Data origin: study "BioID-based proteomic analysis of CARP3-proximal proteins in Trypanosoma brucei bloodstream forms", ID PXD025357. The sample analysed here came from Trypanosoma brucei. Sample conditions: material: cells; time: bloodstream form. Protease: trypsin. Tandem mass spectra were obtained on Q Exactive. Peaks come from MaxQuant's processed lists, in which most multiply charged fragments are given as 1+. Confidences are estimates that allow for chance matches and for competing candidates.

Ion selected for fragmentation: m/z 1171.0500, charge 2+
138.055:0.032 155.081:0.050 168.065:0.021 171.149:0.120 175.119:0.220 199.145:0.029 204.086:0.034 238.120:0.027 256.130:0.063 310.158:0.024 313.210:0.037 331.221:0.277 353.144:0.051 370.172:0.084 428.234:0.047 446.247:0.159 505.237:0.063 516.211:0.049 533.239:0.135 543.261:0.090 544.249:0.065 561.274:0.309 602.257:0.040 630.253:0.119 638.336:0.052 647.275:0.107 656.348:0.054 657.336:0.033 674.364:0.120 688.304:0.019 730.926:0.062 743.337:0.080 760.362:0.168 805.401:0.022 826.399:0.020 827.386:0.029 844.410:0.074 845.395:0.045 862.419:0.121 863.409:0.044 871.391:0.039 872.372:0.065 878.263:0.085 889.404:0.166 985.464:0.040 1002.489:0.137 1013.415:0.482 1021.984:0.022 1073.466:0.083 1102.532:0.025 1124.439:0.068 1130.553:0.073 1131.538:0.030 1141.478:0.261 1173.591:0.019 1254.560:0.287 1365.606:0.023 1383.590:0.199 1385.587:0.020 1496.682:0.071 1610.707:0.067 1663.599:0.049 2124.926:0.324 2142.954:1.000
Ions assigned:
175.119 y1 +R
331.221 y2 +R
446.247 y3 +D
561.274 y4 +D
674.364 y5 +I
805.401 y6 +M
862.419 y7 +G
1013.415 y8 +C[Trioxidation]
1141.478 y9 +Q
1254.560 y10 +I
1383.590 y11 +E
1496.682 y12 +L
2142.954 y18
199.145 b2 +VV
313.210 y2-H2O
428.234 y3-H2O
543.261 y4-H2O
544.249 y4-NH3
656.348 y5-H2O
657.336 y5-NH3
844.410 y7-H2O
845.395 y7-NH3
1124.439 y9-NH3
1365.606 y11-H2O
2124.926 y18-H2O
171.149 a2
155.081 int PG
238.120 int PGT-H2O
256.130 int PGT
370.172 int PGTN
505.237 int NYNL
533.239 int PGTNY
647.275 int PGTNYN
Sequence: VVPGTNYNLEIQC[Trioxidation]GMIDDRR [90%]
Mods: trioxidation on C13 | Explained intensity: 74% | Bond coverage: 13 of 19 | From protein: Sodium stibogluconate resistance protein (Tb07.27E10.660, Q57ZF5) | Taxon: Trypanosoma brucei | Precursor neutral mass: 2340.085 Da